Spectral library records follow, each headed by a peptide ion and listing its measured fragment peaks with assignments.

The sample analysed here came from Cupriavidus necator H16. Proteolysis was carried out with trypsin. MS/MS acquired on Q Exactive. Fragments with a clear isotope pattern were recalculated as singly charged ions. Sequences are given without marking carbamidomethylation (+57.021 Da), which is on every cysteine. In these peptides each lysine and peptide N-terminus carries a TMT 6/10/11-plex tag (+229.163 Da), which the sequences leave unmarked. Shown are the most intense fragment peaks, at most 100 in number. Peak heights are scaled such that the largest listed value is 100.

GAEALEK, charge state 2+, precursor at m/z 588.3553
101.072 3
102.056 3 imm(E)
110.072 9
112.088 3
115.088 1
116.072 2
120.082 2
133.061 1
136.076 3
141.103 3
143.119 3
155.127 2
156.124 1
158.093 3
159.092 1
159.114 1
165.078 1
167.082 1
167.094 4
169.098 2
169.135 3
173.151 5
175.120 12
176.160 2
177.103 6
186.125 1
186.154 5
187.072 2
188.161 1
197.129 2
200.104 2
200.140 2
201.088 3
212.104 2
228.135 1
229.131 1
230.171 40 intact tag
240.099 2
240.135 1
246.157 3
258.110 2
259.198 2 a_1
287.193 3 b_1
301.209 2
306.146 1
315.261 3
330.235 2 a_2
343.256 5
358.231 3 b_2
376.277 14 y_1
386.285 1
433.298 2
447.314 2
456.341 2
459.278 2 a_3
487.274 7 b_3
487.309 1 y_2-H2O
500.305 1
505.320 4 y_2
530.316 1 a_4
545.315 2
558.309 6 b_4
571.368 2
579.818 2
580.305 1
599.371 1
618.404 4 y_3
643.397 1 a_5
659.396 1
671.393 5 b_5
689.442 4 y_4
702.389 2
716.422 2
772.438 1 a_6
787.400 1
800.438 6 b_6
818.440 2
843.437 2
946.543 5
989.620 1
1003.568 5
1021.589 40
1075.725 1
1156.672 2
1156.747 5
1175.708 100 p
Estimated confidence: confident, 99%

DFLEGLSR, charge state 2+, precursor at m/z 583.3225
101.072 7
102.056 10 imm(E)
104.054 2
110.072 10
112.088 12 imm(R-NH3)
113.072 3
114.067 3
115.088 7
116.072 8
117.067 2
120.082 44 imm(F)
136.077 16
141.103 3
143.119 6
147.114 3
155.083 4
157.109 3 y_1-H2O
158.094 18 y_1-NH3
159.077 2
159.092 8
167.083 3
167.094 2
168.078 3
169.135 4
171.114 3
173.151 9
175.120 53 y_1
183.150 5
184.110 3
186.154 9
187.109 2
188.161 3
201.088 5
201.125 3
211.145 3
212.104 8
215.140 2
229.131 4
230.172 72 intact tag
233.166 6
243.136 2
245.126 9 y_2-NH3
246.158 23
247.198 2
258.145 3 int(GLS)
261.162 3
273.214 6
300.157 3 int(LEG)
301.246 13
315.262 4
329.241 12
343.256 8
345.199 17 b_1
358.211 5 y_3-NH3
376.278 23
388.241 2
400.279 5
414.292 3
415.235 4 y_4-NH3
432.260 15 y_4
433.300 3
447.315 7
464.275 4 a_2
489.363 4
492.268 12 b_2
501.325 2
513.317 8
529.321 15
546.312 3
557.389 4
560.398 3
561.301 3 y_5
577.358 4 a_3
605.352 12 b_3
636.356 4
642.405 16
657.341 3
659.396 3
674.383 4 y_6
706.395 5
724.413 23
734.394 11 b_4
789.480 3
790.479 7
791.416 21 b_5
821.455 17 y_7
836.433 6
876.508 4
904.511 3
919.524 6
936.485 4
992.524 3
993.510 6
1009.539 30
1010.640 8
1011.529 30
1147.638 7
1163.665 23
1164.758 19
1165.651 100 p
Estimated confidence: confident, 99%

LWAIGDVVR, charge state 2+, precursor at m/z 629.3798
101.072 2
102.056 4
104.054 7
110.072 5
112.088 4 imm(R-NH3)
113.072 2
115.087 3
116.071 5
120.081 12
132.081 3
136.076 6
141.103 2
142.098 4
143.082 2
143.119 3
157.109 2 y_1-H2O
157.134 2
158.093 10 y_1-NH3
159.078 2
159.092 18 imm(W)
169.098 2
169.134 2
171.114 2
171.150 3
173.093 2
173.150 9
175.120 49 y_1
183.089 2
185.129 2
186.154 7
187.088 2
187.108 3
199.145 2
201.088 2
201.124 2
226.120 2
229.168 2
230.130 2
230.171 62 intact tag
244.131 2
247.198 2
257.161 10 y_2-NH3
258.124 5
272.125 3 int(GDV)
272.173 3
274.188 4 y_2
286.141 3 int(IGD)
286.157 2
315.261 19 a_1
343.255 32 b_1
344.173 2
356.231 2 y_3-NH3
358.230 2
361.200 2
372.169 2
373.257 34 y_3
376.277 12
376.712 3
415.209 2
427.733 2
429.267 2
432.236 5
442.324 6
446.740 3
473.330 2
477.324 2
501.341 2 a_2
528.336 2
529.335 13 b_2
531.305 8
543.257 2
545.305 3 y_5
548.363 3
572.377 2 a_3
600.372 19 b_3
614.378 2
657.375 4
657.471 3
658.387 5 y_6
685.459 2 a_4
713.455 6 b_4
717.384 5
729.427 8 y_7
770.475 4 b_5
771.554 5
788.421 2
797.436 3
826.461 3
854.457 11
868.606 2
885.504 39 b_6
902.464 5
915.506 23 y_8
984.575 7 b_7
985.490 2
1028.591 8
1083.636 2 b_8
1085.614 5
1102.636 62
1257.754 100 p
Estimated confidence: confident, 99%